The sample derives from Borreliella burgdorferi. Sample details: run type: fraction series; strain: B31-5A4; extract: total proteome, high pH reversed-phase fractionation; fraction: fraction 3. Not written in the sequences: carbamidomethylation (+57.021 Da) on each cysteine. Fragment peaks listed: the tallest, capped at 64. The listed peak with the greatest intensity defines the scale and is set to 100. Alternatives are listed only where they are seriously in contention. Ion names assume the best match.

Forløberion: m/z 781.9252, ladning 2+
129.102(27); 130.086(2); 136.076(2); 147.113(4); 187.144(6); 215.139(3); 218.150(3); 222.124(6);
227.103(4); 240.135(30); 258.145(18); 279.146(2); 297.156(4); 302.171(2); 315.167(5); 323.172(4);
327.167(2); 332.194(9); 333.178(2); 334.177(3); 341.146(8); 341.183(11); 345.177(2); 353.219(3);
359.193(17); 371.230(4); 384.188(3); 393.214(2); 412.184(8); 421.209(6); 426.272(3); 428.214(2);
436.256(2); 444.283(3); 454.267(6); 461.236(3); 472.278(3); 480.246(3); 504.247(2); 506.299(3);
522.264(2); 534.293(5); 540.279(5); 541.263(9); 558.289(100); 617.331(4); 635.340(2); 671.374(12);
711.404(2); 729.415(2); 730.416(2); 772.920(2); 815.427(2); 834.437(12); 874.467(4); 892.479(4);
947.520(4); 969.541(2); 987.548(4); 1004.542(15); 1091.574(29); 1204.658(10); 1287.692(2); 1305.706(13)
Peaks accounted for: [(147.113, "y1 +K"), (218.150, "y2 +A"), (332.194, "y3 +N"), (461.236, "y4 +E"), (558.289, "y5 +P"), (671.374, "y6 +I"), (834.437, "y7 +Y"), (947.520, "y8 +L"), (1004.542, "y9 +G"), (1091.574, "y10 +S"), (1204.658, "y11 +I"), (1305.706, "y12 +T"), (258.145, "b2 +(+42.01)-SK"), (359.193, "b3 +T"), (472.278, "b4 +I"), (729.415, "b7 +SGL"), (892.479, "b8 +Y"), (129.102, "y1-H2O"), (130.086, "y1-NH3"), (315.167, "y3-NH3"), (540.279, "y5-H2O"), (541.263, "y5-NH3"), (1287.692, "y12-H2O"), (240.135, "b2-H2O"), (341.183, "b3-H2O"), (454.267, "b4-H2O"), (711.404, "b7-H2O"), (874.467, "b8-H2O"), (987.548, "b9-H2O"), (444.283, "a4"), (772.920, "p-H2O++"), (187.144, "internal-TI-CO"), (215.139, "internal-TI"), (227.103, "internal-PE"), (302.171, "internal-TIS"), (334.177, "internal-GLY"), (341.146, "internal-PEN"), (371.230, "internal-ISGL"), (412.184, "internal-PENA"), (421.209, "internal-SGLY"), (136.076, "imm(Y)")]
Proposed peptides:
- (+42.01)-SKTISGLYIPENAK, high, 99%
Calculated monoisotopic mass: 1561.8352 Da | Explained intensity: 87% | Bond coverage: 12 of 13 | Stretches of unproven order: S1-K2